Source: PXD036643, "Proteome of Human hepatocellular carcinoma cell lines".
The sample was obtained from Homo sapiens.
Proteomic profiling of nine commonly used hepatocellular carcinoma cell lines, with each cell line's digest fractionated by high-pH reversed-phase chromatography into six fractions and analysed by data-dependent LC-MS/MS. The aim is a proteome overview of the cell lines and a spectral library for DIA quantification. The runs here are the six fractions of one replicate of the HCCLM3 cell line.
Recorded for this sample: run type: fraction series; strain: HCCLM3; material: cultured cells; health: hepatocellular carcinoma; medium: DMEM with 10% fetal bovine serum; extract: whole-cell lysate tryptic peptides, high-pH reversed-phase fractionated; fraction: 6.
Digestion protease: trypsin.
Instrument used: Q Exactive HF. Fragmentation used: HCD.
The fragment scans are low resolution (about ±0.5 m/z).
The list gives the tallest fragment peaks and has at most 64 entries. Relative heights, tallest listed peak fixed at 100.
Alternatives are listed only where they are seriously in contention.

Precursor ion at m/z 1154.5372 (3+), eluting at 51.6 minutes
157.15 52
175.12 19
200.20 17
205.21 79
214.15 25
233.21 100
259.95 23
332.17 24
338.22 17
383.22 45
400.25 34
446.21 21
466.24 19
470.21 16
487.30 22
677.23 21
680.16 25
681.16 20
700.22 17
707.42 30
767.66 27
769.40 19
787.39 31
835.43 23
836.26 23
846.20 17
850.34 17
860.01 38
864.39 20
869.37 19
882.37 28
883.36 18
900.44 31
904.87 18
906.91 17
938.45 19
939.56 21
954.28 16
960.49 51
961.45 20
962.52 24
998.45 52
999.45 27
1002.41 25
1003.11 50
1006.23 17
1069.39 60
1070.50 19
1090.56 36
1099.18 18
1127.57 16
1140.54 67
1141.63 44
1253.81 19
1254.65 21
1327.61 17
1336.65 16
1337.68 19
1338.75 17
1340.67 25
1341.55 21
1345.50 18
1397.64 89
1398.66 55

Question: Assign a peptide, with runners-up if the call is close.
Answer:
1. TMVNISDQTMHSIPTSPSHGSIAAYQGYSPQR: high, 99%

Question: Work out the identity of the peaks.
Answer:
m/z 157.15: y1-H2O
m/z 175.12: y1
m/z 205.21: a2
m/z 233.21: b2
m/z 332.17: b3
m/z 383.22: y3-NH3
m/z 400.25: y3
m/z 446.21: b4
m/z 470.21: y4-NH3
m/z 487.30: y4
m/z 707.42: y6
m/z 835.43: y7
m/z 860.01: y16++
m/z 938.45: b27+++
m/z 939.56: y26+++
m/z 954.28: y18++
m/z 998.45: y8
m/z 999.45: y8 isotope
m/z 1002.41: y19++
m/z 1006.23: y28+++
m/z 1069.39: y9
m/z 1070.50: y9 isotope
m/z 1140.54: y10
m/z 1141.63: y10 isotope
m/z 1327.61: b12-H2O
m/z 1340.67: y12
m/z 1341.55: y12 isotope
m/z 1345.50: b12
m/z 1397.64: y13
m/z 1398.66: y13 isotope

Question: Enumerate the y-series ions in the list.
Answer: y1, y3, y4, y6, y7, y8, y9, y10, y12, y13, y16, y18, y19, y26 and y28.

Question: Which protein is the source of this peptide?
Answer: Pleckstrin homology domain-containing family A member 5 (PLEKHA5, Q9HAU0), residues 529 to 560.

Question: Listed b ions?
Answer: b2, b3, b4, b12 and b27.

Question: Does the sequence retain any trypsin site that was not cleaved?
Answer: Missed sites: 0.